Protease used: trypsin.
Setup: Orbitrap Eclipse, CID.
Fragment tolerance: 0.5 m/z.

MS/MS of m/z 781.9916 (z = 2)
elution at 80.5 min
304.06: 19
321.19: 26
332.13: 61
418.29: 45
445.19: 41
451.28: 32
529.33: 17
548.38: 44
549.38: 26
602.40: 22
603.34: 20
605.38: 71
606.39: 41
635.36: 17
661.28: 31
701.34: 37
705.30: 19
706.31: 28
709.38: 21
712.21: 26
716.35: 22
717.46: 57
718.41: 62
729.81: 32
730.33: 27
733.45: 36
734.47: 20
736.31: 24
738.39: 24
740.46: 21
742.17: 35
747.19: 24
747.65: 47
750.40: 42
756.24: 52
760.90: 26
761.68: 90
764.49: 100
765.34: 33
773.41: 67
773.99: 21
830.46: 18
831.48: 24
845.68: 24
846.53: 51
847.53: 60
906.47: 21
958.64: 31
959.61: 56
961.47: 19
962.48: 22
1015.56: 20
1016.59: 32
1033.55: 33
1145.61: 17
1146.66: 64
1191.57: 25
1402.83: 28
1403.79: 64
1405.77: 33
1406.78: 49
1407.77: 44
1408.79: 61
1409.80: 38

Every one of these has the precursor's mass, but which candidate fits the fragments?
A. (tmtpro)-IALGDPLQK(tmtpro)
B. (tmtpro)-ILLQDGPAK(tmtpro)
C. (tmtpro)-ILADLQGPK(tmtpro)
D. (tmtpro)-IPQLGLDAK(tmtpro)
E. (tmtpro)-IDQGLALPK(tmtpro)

The answer is (tmtpro)-ILADLQGPK(tmtpro), option C. The counts of b and y ions that match are 6 for A, 3 for B, 13 for C, 5 for D and 9 for E.

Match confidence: secure
Assigned peaks: 605.38 [y3], 717.46 [b4], 846.53 [y5], 418.29 [b1], 548.38 [y2], 733.45 [y4], 451.28 [y1], 958.64 [b6], 716.35 [y4-NH3], 602.40 [b3], 1015.56 [b7 or y7-NH3], 734.47 [y4 13C], 961.47 [y6], 830.46 [b5], 1145.61 [y8]